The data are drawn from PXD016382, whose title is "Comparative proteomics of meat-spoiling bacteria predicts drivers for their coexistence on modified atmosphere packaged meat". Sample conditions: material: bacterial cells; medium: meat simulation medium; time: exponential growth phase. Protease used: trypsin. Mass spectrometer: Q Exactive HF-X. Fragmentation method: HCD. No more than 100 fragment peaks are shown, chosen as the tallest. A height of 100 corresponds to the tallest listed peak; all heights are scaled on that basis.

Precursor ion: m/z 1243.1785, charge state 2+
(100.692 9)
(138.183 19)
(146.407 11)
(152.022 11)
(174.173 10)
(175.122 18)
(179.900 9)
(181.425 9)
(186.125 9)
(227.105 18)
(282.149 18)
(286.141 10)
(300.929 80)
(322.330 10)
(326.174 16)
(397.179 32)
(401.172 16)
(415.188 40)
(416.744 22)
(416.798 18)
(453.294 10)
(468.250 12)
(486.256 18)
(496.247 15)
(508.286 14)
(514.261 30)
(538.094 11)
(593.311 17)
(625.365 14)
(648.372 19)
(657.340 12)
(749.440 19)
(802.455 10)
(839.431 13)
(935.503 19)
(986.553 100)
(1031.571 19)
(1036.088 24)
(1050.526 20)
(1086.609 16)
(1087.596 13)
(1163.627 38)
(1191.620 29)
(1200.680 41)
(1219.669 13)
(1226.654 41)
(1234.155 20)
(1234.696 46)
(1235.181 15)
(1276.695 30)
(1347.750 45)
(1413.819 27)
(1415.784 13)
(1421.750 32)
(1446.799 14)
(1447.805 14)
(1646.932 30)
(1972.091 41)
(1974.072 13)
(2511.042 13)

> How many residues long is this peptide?
It has 23 residues.

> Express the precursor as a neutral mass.
From (m/z − 1.00728) × 2 we get 2484.342 Da.

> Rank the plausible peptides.
EGIDVPEVSLVAILDADKEGFLR (confidence 99%)

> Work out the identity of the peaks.
  175.122 y1
  227.105 internal PE
  282.149 b3-H2O
  286.141 internal GID
  326.174 internal VPE
  397.179 b4-H2O
  415.188 b4
  496.247 b5-H2O
  514.261 b5
  593.311 b6-H2O
  625.365 internal PEVSLV
  749.440 y6
  839.431 b8
  935.503 y8
  986.553 y18++
  1036.088 y19++
  1050.526 y9
  1163.627 y10
  1191.620 b12-H2O
  1234.155 p-H2O++
  1276.695 y11
  1347.750 y12
  1446.799 y13
  1447.805 y13 iso1
  1646.932 y15
  1972.091 y18

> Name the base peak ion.
The signal at m/z 986.553 is annotated y18++: the last 18 residues (PEVSLVAILDADKEGFLR), charge 2+.

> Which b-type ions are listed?
b4, b5 and b8.

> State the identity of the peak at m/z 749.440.
The m/z 749.440 peak is y6, meaning the last 6 residues (KEGFLR), charge 1+.